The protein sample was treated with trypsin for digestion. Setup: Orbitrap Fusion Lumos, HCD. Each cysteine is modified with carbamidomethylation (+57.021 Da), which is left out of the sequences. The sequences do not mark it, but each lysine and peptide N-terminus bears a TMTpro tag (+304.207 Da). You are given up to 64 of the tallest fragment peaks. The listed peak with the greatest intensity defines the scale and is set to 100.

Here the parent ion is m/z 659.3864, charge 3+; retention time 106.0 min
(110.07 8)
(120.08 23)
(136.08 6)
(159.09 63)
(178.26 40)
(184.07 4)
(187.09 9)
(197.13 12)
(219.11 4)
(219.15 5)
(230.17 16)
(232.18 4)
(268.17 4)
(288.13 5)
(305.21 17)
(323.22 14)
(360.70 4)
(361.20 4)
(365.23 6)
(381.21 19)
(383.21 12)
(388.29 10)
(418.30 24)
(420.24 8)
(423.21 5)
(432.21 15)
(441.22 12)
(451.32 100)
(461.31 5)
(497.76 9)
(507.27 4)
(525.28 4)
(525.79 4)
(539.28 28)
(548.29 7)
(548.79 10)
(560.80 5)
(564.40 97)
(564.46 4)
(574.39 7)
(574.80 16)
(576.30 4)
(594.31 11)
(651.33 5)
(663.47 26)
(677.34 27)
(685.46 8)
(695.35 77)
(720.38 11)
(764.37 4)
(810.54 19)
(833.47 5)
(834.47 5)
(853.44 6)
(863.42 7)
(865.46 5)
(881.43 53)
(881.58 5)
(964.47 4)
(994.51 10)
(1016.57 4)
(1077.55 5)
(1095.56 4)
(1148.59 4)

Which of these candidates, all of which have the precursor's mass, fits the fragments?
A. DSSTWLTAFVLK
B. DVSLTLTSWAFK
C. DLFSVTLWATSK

Final answer: A, DSSTWLTAFVLK.

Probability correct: 99%
Fragment ions:
120.08 → F immonium
159.09 → W immonium
219.11 → int(AF)
288.13 → int(TW)
305.21 → tag ion
420.24 → b1
451.32 → y1
507.27 → b2
564.40 → y2
576.30 → b3-H2O
594.31 → b3
663.47 → y3
677.34 → b4-H2O
695.35 → b4
810.54 → y4
853.44 → a5
863.42 → b5-H2O
881.43 → b5
881.58 → y5
994.51 → b6
1077.55 → b7-H2O
1095.56 → b7
1148.59 → b8-H2O